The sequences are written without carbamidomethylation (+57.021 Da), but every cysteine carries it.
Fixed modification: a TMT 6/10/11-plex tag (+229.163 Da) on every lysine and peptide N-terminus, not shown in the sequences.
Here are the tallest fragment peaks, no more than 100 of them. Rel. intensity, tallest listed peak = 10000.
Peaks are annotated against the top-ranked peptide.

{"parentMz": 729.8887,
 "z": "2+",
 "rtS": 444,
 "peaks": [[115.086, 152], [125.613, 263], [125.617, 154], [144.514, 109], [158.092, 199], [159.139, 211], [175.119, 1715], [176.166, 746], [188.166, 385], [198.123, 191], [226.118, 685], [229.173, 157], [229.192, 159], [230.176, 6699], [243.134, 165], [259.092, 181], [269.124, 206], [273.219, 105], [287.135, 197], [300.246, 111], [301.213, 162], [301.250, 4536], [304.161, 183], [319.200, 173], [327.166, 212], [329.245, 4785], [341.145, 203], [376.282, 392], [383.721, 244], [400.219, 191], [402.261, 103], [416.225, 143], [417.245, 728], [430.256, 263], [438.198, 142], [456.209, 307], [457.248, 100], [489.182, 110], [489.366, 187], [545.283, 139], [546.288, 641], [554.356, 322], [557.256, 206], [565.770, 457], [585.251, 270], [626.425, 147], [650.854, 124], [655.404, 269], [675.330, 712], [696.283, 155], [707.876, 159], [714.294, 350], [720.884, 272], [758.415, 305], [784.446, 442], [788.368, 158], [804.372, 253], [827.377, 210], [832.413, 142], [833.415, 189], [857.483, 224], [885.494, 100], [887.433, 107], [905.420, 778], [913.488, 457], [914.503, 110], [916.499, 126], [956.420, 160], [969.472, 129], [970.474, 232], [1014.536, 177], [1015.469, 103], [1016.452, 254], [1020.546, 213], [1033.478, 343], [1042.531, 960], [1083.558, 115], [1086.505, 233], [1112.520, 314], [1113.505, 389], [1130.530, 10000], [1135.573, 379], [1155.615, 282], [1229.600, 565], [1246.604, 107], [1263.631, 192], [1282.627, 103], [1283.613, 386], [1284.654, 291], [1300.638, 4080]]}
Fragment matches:
- y1 +R, 175.119
- y2 +E, 304.161
- y3 +L, 417.245
- y4 +E, 546.288
- y5 +E, 675.330
- y6 +E, 804.372
- y7 +T, 905.420
- y8 +Q, 1033.478
- y9 +P, 1130.530
- y9^2, 565.770
- b4, 655.404
- b5 +E, 784.446
- b6 +E, 913.488
- b7 +E, 1042.531
- b8 +L, 1155.615
- b9 +E, 1284.654
- y1-17, 158.092
- y2-17, 287.135
- y3-17, 400.219
- y8-18, 1015.469
- y8-17, 1016.452
- y9-18, 1112.520
- y9-17, 1113.505
- y9-17^2, 557.256
- a6, 885.494
- a7, 1014.536
- precursor-18^2, 720.884
- internal PQ-28, 198.123
- internal PQ, 226.118
- internal EL, 243.134
- internal EE, 259.092
- internal PQT, 327.166
- internal PQTE, 456.209
- internal TEEE, 489.182
- internal PQTEE, 585.251
- internal PQTEEE, 714.294
Suggested sequence: VPQTEEELER (99%)
Modifications: only the fixed ones
Monoisotopic mass: 1457.7565 Da
Precursor error: +4.4 ppm
Intensity explained: 43%
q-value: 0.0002
Stretches of unproven order: none

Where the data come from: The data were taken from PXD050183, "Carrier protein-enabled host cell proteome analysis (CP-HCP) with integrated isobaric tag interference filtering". Organism of origin: Escherichia coli. Conditions of this sample: strain: DH5-alpha; material: cell lysate digest; medium: LB broth. Peptides were produced with trypsin as the protease. The spectra come from Orbitrap Fusion, and fragmentation was by HCD.